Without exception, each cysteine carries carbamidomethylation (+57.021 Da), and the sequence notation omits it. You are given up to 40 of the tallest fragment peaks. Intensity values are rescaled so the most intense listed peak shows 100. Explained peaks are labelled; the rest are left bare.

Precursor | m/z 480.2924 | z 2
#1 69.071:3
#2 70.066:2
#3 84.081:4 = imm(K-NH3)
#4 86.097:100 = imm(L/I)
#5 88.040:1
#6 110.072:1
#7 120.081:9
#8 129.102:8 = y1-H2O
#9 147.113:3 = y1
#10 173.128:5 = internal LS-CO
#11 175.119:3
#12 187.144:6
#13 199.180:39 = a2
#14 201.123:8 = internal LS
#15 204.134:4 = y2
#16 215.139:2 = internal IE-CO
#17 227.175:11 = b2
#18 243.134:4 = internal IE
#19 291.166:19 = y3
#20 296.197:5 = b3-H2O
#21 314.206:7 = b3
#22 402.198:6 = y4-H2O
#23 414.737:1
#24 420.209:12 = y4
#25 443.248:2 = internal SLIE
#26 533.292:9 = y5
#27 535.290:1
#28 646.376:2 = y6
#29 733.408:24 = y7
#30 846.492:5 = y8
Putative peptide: ILSLIESGK
Match probability: 0.99
Alternative assignments: none in contention
Mods: none
Elemental formula: C43H78N10O14
Calculated monoisotopic mass: 958.5699 Da
Mass error: +0.4 ppm
Share of listed intensity explained: 91%
Cleavages seen: 8 of 8
Precursor neutral mass: 958.570 Da
Residues the ladder does not order: none

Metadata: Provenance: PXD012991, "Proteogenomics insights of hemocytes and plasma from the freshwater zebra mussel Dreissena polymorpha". Species sampled: Dreissena polymorpha. Enzyme: trypsin. Spectrometer: Q Exactive.